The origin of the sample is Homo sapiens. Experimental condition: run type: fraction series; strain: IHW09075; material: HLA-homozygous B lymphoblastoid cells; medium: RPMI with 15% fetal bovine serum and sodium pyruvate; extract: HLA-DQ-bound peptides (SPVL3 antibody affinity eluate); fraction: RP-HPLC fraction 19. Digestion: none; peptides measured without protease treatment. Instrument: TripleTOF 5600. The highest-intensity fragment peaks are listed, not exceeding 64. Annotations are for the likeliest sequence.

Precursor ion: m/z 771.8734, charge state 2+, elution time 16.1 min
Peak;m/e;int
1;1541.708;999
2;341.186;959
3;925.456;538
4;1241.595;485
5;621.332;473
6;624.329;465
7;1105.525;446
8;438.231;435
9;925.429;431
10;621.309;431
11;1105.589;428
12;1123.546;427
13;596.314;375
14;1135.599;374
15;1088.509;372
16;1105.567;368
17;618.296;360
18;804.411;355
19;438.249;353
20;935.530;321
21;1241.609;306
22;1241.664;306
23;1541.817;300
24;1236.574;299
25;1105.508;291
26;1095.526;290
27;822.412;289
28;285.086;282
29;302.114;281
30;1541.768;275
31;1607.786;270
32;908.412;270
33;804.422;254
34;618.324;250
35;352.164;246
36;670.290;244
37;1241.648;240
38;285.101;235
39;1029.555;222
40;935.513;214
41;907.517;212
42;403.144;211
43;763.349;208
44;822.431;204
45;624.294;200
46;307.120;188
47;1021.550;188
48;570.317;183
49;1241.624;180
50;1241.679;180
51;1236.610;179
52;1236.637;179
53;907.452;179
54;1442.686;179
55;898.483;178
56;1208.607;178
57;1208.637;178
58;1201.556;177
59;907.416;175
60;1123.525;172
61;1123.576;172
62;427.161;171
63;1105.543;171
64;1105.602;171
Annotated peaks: 925.429 b8; 621.309 y13++; 618.296 y7; 1241.609 y13; 1105.508 b10-H2O; 1095.526 a10; 302.114 b2; 908.412 b8-NH3; 670.290 b5; 1029.555 y11; 763.349 prec-NH3++; 307.120 y4; 1236.610 b11; 1208.607 a11; 907.416 b8-H2O; 1123.525 b10
Match: WDPDRPSAPTIGGSS [probable]
Theoretical neutral mass: 1541.7110 Da
Share of listed intensity explained: 22%
Cleavages seen: 6 of 14
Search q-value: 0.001
Residues whose order the peaks leave open: W1-D2, P3-D4, P6-A8, P9-T10, G12-S15